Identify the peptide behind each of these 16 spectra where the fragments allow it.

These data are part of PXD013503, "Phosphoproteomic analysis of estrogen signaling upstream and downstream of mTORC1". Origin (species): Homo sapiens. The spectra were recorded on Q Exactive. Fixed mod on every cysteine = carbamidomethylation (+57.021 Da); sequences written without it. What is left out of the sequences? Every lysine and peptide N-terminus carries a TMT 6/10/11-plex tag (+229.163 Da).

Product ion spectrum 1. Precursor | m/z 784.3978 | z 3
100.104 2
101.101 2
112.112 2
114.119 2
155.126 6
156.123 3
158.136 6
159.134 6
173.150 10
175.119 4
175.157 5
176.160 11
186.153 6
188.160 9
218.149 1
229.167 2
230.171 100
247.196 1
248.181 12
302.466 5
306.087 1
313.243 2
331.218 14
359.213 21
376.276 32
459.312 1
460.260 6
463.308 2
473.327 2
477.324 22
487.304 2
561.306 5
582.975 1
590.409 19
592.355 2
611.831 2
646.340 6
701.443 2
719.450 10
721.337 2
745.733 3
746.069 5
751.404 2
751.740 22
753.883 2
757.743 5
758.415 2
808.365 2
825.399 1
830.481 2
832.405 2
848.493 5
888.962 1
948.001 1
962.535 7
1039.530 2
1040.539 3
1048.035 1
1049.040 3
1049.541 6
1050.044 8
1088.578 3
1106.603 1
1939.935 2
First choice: ETTCSKGS(ph)NEELTK
Reliability: high
Alternative assignments: ETTCS(ph)KGSNEELTK, very low
The peaks do not settle the modification site.
Peak identities (first sequence):
230.171	tag ion
331.218	a1
359.213	b1
376.276	y1
459.312	y2-H2O
460.260	b2
477.324	y2
561.306	b3
590.409	y3
611.831	b7++
646.340	b8-H3PO4++
701.443	y4-H2O
719.450	y4
721.337	b4
751.740	p-H3PO4+++
808.365	b5
830.481	y5-H2O
832.405	b11-H3PO4++
848.493	y5
948.001	y13-H3PO4++
962.535	y6
1088.578	y8-H3PO4

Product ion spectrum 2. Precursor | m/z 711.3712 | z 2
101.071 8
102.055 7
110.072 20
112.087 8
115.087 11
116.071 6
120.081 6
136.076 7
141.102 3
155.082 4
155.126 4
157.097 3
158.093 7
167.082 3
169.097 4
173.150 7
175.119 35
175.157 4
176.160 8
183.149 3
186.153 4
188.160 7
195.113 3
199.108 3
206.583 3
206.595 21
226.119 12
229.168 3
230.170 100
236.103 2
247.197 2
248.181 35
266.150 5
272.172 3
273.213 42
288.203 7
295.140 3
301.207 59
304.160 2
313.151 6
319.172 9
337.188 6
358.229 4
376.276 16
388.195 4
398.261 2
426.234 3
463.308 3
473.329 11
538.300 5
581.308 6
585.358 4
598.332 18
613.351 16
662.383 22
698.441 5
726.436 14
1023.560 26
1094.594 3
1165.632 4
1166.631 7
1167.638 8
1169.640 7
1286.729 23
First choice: APSQLPLS(ph)GSR
Reliability: high
Alternative assignments: APSQLPLSGS(ph)R, very low
The peaks do not settle the modification site.
Peak identities (first sequence):
101.071	immonium Q
112.087	immonium R-NH3
158.093	y1-NH3
175.119	y1
230.170	tag ion
273.213	a1
295.140	internal PSQ-H2O
301.207	b1
313.151	internal PSQ
319.172	y3
388.195	y4-H3PO4
398.261	b2
426.234	internal PSQL
585.358	a4
598.332	y6-H3PO4
613.351	b4
662.383	p-H3PO4++
698.441	a5
726.436	b5
1023.560	y10-H3PO4

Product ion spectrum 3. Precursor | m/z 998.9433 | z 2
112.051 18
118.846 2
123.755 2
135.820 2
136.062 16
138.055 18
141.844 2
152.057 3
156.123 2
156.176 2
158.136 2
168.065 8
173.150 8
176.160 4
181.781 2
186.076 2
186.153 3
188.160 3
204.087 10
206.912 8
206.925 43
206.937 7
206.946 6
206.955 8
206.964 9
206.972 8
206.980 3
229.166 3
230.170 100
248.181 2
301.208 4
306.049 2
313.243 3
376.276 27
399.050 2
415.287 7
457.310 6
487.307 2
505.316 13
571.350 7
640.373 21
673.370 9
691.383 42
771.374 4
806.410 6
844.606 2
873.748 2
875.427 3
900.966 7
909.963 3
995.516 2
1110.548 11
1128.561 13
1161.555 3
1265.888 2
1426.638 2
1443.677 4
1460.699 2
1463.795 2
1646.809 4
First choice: ARNS(ph)GTQS(ph)DGEEK
Reliability: high
Alternative assignments: ARNS(ph)GT(ph)QSDGEEK, very low
The peaks do not settle the modification site.
Peak identities (first sequence):
230.170	tag ion
301.208	b1
376.276	y1
457.310	b2
487.307	y2-H2O
505.316	y2
571.350	b3
640.373	b4-H3PO4
673.370	y4-H2O
691.383	y4
806.410	y5
875.427	y6-H3PO4
1161.555	y9-H3PO4

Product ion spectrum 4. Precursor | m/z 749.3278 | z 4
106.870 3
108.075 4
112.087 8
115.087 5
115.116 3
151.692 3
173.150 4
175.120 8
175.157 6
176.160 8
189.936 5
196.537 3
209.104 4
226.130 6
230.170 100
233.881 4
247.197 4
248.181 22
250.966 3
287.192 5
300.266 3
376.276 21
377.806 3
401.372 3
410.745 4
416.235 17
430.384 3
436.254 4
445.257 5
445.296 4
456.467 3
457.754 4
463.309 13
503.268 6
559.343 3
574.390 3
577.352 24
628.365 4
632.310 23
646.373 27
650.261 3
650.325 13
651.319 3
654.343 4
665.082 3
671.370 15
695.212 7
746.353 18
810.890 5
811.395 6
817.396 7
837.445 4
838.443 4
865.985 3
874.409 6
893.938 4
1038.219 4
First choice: no confident match

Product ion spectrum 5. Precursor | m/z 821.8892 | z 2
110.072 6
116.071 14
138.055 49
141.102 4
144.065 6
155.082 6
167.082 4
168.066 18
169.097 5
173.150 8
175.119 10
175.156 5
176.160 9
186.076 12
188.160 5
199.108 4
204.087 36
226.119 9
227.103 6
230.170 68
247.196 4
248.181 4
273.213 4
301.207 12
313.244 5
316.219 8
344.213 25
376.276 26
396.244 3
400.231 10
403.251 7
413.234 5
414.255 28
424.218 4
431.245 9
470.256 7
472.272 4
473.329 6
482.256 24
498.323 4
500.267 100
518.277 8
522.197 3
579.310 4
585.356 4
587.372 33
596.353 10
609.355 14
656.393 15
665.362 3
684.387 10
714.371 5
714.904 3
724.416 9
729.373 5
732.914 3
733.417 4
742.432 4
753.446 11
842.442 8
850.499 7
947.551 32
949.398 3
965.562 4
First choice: NSS(ph)PPPS(ph)PNK
Reliability: high
Peak identities:
230.170	tag ion
316.219	a1
344.213	b1
376.276	y1
403.251	a2
413.234	b2-H2O
431.245	b2
500.267	b3-H3PO4
587.372	y3
656.393	y4-H3PO4
753.446	y5-H3PO4
850.499	y6-H3PO4
947.551	y7-H3PO4

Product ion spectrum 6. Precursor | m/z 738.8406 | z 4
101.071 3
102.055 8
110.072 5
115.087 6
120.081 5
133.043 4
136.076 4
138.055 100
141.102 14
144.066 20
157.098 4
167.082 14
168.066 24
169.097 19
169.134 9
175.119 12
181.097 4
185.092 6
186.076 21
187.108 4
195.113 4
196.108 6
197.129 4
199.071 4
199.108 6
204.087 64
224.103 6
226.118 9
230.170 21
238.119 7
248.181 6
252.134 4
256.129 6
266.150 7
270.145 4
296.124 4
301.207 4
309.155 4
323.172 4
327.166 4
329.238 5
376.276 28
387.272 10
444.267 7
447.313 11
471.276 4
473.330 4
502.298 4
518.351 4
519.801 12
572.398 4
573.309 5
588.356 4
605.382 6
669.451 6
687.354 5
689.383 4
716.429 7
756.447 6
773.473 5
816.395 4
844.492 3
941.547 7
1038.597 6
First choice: no peptide assigned

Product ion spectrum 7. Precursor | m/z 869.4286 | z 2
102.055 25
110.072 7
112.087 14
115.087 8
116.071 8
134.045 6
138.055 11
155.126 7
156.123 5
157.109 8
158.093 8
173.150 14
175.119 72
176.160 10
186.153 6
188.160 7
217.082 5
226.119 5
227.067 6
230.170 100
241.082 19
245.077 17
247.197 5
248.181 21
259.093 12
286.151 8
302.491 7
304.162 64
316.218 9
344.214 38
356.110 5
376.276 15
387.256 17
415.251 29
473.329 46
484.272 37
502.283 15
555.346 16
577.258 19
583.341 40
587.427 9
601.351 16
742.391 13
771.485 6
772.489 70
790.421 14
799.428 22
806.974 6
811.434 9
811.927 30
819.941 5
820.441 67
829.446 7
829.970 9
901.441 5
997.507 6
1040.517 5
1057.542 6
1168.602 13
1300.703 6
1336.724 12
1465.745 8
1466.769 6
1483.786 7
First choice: NAS(ph)VPNLRGSEER
Reliability: high
Peak identities:
102.055	immonium E
112.087	immonium R-NH3
157.109	y1-H2O
158.093	y1-NH3
175.119	y1
230.170	tag ion
286.151	y2-H2O
304.162	y2
316.218	a1
344.214	b1
387.256	a2
415.251	b2
484.272	b3-H3PO4
577.258	y5
583.341	b4-H3PO4
820.441	p-H3PO4++
1040.517	y9-NH3
1057.542	y9
1336.724	b11-H3PO4

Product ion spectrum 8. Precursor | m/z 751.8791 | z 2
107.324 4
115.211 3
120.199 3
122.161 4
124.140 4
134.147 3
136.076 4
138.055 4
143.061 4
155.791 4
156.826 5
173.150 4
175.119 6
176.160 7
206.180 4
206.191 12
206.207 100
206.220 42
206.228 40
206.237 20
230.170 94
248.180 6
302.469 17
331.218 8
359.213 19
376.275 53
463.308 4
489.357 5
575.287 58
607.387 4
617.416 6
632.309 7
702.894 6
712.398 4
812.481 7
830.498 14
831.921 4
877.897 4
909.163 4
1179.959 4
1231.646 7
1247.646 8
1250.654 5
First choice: ETDGSS(ph)QIK
Reliability: moderate
Alternative assignments: ETDGS(ph)SQIK, very low
The peaks do not settle the modification site.
Peak identities (first sequence):
230.170	tag ion
331.218	a1
359.213	b1
376.275	y1
489.357	y2
575.287	b3
617.416	y3
632.309	b4
702.894	p-H3PO4++
830.498	y6-H3PO4

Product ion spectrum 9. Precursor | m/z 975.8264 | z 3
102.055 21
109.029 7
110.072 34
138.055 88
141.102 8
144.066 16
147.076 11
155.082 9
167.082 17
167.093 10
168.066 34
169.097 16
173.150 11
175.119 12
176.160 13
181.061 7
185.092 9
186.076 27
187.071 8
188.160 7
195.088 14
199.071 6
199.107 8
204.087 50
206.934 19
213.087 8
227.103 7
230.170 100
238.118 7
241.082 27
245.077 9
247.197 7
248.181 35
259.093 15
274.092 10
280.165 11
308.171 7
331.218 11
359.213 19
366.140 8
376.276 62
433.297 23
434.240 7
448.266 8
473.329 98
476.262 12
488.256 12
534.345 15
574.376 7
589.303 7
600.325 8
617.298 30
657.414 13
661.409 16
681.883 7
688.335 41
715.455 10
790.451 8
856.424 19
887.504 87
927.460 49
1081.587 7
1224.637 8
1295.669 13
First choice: EEEAPAAPSLATS(ph)PALGHPESTPK
Reliability: high
Alternative assignments: EEEAPAAPSLAT(ph)SPALGHPESTPK, very low
The peaks do not settle the modification site.
Peak identities (first sequence):
102.055	immonium E
110.072	immonium H
141.102	internal AP-CO
167.082	internal PS-H2O
167.093	internal GH-CO
169.097	internal AP
185.092	internal PS
195.088	internal GH
199.107	internal TP
227.103	internal PE
230.170	tag ion
241.082	internal EE-H2O
259.093	internal EE
308.171	internal LGH
359.213	b1
376.276	y1
473.329	y2
476.262	internal PALGH
488.256	b2
574.376	y3
589.303	a3
617.298	b3
661.409	y4
681.883	y11++
688.335	b4
790.451	y5
856.424	b6
887.504	y6
927.460	b7
1081.587	y8
1224.637	b10
1295.669	b11

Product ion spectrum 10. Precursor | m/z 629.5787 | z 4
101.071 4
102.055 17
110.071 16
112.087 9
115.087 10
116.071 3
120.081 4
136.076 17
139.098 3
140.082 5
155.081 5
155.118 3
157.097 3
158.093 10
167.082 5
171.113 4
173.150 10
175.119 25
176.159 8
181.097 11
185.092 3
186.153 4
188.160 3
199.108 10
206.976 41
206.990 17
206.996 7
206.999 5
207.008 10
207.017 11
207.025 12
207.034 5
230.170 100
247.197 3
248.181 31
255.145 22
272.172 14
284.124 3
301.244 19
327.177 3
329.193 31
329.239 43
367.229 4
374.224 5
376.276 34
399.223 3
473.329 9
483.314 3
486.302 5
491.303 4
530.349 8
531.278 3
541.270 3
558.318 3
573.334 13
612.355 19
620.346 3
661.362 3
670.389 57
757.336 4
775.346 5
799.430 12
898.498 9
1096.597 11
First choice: VPGEAQERRS(ph)PTVEPSTLPR
Reliability: high
Alternative assignments: VPGEAQERRSPT(ph)VEPSTLPR, very low
The peaks do not settle the modification site.
Peak identities (first sequence):
101.071	immonium Q
102.055	immonium E
112.087	immonium R-NH3
158.093	y1-NH3
175.119	y1
230.170	tag ion
255.145	y2-NH3
272.172	y2
284.124	internal PGE
301.244	a1
329.239	b1
399.223	internal PSTL
483.314	b3
486.302	y4
573.334	y5
612.355	b4
661.362	b10-H3PO4++
670.389	y6
799.430	y7
898.498	y8
1096.597	b8

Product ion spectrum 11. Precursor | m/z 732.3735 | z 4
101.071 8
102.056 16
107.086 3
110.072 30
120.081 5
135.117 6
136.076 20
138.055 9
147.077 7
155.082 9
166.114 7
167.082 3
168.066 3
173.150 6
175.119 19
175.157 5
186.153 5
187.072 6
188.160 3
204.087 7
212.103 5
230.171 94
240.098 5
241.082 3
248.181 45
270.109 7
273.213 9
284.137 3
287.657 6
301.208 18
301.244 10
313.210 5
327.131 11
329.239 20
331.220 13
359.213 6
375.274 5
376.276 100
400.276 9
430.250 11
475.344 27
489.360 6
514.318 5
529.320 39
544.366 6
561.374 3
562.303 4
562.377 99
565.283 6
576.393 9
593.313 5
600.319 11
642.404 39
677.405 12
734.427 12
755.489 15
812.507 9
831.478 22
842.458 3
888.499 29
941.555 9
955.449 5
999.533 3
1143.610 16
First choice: no peptide assigned

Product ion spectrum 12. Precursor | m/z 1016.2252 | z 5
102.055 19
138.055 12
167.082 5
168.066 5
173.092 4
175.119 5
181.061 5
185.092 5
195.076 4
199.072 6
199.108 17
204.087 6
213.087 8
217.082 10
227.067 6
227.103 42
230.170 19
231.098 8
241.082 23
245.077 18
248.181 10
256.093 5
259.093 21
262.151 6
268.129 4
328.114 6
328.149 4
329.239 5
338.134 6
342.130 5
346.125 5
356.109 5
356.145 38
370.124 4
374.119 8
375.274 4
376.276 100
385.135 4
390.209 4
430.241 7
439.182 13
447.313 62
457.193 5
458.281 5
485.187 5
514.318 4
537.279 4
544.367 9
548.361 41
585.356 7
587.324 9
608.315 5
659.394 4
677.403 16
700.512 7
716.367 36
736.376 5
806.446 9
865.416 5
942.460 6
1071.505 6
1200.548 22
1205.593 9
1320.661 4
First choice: none found

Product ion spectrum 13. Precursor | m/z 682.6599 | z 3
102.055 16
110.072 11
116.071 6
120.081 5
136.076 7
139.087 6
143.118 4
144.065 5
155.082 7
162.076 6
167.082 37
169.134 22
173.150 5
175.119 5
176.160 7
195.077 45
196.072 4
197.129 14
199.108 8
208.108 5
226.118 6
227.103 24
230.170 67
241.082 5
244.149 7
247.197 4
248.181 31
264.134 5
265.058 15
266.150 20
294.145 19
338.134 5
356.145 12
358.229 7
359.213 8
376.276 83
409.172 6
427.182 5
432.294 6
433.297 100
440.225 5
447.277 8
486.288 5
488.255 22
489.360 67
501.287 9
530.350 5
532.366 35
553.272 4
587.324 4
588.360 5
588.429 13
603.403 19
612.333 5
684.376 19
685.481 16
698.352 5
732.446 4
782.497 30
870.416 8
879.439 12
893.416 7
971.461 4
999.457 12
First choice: QQGS(ph)EEEPS(ph)PVLK
Reliability: very high
Peak identities:
102.055	immonium E
230.170	tag ion
338.134	internal EEP-H2O
356.145	internal EEP
358.229	b1
376.276	y1
486.288	b2
489.360	y2
588.429	y3
612.333	b4-H3PO4
685.481	y4
870.416	b6-H3PO4
999.457	b7-H3PO4

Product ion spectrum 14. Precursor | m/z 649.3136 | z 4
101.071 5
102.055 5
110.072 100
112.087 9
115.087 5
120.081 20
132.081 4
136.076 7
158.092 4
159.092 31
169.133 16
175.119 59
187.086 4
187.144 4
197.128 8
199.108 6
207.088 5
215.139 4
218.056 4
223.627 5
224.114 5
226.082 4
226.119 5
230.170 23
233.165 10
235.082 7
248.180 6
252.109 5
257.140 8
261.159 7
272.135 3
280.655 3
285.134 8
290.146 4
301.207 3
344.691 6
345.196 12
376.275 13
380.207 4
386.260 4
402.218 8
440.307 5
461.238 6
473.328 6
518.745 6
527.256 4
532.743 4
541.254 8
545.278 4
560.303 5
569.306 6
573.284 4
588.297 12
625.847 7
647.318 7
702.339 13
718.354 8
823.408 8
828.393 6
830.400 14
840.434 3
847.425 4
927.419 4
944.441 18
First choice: DGWNQNHFIT(ph)PVSTLERDR
Reliability: low
Alternative assignments: DGWNQNHFITPVS(ph)TLERDR, very low; DGWNQNHFITPVST(ph)LERDR, very low
The peaks do not settle the modification site.
Peak identities (first sequence):
101.071	immonium Q
102.055	immonium E
110.072	immonium H
112.087	immonium R-NH3
120.081	immonium F
158.092	y1-NH3
159.092	immonium W
169.133	internal PV-CO
175.119	y1
187.144	internal TL-CO
197.128	internal PV
215.139	internal TL
223.627	y3++
224.114	internal NH-CO
230.170	tag ion
233.165	internal FI-CO
252.109	internal NH
257.140	internal HF-CO
261.159	internal FI
272.135	y2-H2O
285.134	internal HF
290.146	y2
344.691	y5++
345.196	b1
402.218	b2
532.743	b7-NH3++
541.254	b7++
560.303	a3
588.297	b3
702.339	b4
830.400	b5
927.419	b6-NH3
944.441	b6

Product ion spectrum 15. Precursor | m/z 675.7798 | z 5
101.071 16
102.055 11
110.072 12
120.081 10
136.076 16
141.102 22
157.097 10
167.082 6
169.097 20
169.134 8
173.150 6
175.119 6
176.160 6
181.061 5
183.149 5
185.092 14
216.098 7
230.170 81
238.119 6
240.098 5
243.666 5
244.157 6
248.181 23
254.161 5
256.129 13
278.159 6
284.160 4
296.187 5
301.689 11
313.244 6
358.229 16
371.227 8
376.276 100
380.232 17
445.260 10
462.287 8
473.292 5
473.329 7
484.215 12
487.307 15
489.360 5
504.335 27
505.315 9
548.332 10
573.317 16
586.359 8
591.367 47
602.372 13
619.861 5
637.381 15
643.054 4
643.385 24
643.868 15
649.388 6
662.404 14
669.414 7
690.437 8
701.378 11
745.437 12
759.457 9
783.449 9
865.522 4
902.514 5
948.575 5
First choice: unassigned

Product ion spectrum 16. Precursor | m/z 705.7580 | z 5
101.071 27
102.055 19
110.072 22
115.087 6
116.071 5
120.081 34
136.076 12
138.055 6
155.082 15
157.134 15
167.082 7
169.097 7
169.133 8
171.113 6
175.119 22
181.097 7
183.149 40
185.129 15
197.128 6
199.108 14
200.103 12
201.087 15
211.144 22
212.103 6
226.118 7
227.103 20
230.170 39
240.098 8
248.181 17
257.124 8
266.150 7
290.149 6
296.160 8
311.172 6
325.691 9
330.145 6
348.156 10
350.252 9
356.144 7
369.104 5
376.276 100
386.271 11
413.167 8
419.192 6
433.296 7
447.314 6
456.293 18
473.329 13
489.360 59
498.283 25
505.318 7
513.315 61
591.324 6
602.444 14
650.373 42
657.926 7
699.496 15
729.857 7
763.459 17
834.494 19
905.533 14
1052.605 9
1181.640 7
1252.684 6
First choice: no confident match